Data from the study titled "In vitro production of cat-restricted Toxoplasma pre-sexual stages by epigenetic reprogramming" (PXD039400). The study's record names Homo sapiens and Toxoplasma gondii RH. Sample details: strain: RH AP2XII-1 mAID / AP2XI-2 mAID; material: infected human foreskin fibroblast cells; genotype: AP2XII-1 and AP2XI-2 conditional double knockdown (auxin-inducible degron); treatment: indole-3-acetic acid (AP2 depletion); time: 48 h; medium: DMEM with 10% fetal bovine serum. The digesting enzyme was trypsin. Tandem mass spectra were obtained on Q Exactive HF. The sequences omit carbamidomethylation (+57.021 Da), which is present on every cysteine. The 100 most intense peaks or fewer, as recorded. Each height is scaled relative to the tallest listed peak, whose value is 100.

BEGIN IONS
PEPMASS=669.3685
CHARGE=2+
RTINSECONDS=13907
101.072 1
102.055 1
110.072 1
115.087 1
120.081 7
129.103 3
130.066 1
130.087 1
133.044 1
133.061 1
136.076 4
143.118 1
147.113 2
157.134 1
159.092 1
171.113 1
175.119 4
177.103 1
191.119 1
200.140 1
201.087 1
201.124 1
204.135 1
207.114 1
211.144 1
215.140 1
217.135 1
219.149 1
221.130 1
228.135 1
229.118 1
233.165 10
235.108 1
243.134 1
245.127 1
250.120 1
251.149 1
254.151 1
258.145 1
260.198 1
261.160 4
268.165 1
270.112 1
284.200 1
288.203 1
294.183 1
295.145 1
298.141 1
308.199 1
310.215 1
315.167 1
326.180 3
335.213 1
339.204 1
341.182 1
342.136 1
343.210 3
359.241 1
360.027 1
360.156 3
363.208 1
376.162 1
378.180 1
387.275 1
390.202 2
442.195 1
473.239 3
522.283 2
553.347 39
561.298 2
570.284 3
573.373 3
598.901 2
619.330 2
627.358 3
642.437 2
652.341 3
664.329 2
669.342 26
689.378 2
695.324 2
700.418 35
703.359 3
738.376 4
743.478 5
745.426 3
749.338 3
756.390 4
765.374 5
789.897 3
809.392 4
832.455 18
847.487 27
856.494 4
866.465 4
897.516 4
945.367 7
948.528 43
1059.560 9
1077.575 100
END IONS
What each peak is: 175.119 y(1) +R; 343.210 y(3) +PA; 553.347 y(5) +PL; 700.418 y(6) +F; 847.487 y(7) +F; 948.528 y(8) +T; 1077.575 y(9) +E; 261.160 b(2) +FI; 390.202 b(3) +E; 326.180 y(3)-NH3; 1059.560 y(9)-H2O; 473.239 b(4)-H2O; 233.165 a(2); 211.144 int. PL; 215.140 int. IE-CO; 217.135 int. FP-CO; 243.134 int. IE; 245.127 int. FP; 295.145 int. FF; 308.199 int. PLP; 102.055 imm(E); 120.081 imm(F)
Interpretation: FIETFFPLPAR
Confidence in the match: 99%
Close rivals: -
Modified residues: none | Mass error: +3.4 ppm | Bonds covered: 7 of 10 | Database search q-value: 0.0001